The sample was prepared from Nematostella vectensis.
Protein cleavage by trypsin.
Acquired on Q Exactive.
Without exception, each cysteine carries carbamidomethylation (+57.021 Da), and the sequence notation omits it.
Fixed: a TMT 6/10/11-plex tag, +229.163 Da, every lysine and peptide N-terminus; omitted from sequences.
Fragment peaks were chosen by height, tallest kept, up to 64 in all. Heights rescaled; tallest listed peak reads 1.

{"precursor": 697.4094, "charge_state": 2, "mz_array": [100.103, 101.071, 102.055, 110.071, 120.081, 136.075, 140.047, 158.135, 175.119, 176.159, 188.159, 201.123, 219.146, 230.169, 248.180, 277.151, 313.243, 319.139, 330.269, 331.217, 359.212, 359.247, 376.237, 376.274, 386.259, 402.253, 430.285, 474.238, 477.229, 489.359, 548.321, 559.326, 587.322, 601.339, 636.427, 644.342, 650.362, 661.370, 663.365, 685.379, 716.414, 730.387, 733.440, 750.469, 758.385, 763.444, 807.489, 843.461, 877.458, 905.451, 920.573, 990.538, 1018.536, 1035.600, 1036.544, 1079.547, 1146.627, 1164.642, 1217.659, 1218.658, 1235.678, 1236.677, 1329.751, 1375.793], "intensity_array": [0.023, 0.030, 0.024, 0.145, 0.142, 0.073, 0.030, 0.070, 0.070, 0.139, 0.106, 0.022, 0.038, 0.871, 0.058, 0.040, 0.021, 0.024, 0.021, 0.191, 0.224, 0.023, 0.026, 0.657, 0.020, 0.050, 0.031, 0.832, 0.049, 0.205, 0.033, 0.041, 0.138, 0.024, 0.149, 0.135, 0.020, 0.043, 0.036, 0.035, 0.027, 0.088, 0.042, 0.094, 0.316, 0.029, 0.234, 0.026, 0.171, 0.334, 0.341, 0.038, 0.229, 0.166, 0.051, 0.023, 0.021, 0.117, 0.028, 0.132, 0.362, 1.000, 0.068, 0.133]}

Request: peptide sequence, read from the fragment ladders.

The precursor is at m/z 697.4094, its charge is 2+, and its neutral mass is 1392.804 Da.

y series, read from the C-terminus, starting from water plus a proton (19.018):
y1 376.274: +357.256 = K(+229.16)
y2 489.359: +113.085 = L/I
y3 636.427: +147.068 = F
y4 750.469: +114.042 = N
y5 807.489: +57.020 = G
y6 920.573: +113.084 = L/I
y7 1035.600: +115.027 = D
Final y -> MH+: 358.21 = E with the terminal +229.16

b series, N-terminal end first, starting from the mass of a proton (1.007):
b1 359.212: +358.205 = E with the terminal +229.16
b2 474.238: +115.026 = D
b3 587.322: +113.084 = L/I
b4 644.342: +57.020 = G
b5 758.385: +114.043 = N
b6 905.451: +147.066 = F
b7 1018.536: +113.085 = L/I
What remains between the final b ion and the whole peptide (MH+, less water)? 357.26 = K(+229.16)

The peptide EDLGNFIK is the match, with a theoretical mass of 1392.802 Da. Caveat: nothing in these steps tells L from I.

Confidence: 0.99
Fragment matches:
* 376.274 = y1
* 489.359 = y2
* 636.427 = y3
* 750.469 = y4
* 807.489 = y5
* 920.573 = y6
* 1035.600 = y7
* 359.212 = b1
* 474.238 = b2
* 587.322 = b3
* 644.342 = b4
* 758.385 = b5
* 905.451 = b6
* 1018.536 = b7
* 359.247 = y1-17
* 733.440 = y4-17
* 331.217 = a1
* 559.326 = a3
* 730.387 = a5
* 877.458 = a6
* 990.538 = a7
* 319.139 = int. GNF
* 102.055 = imm. E
* 120.081 = imm. F
* 230.169 = intact tag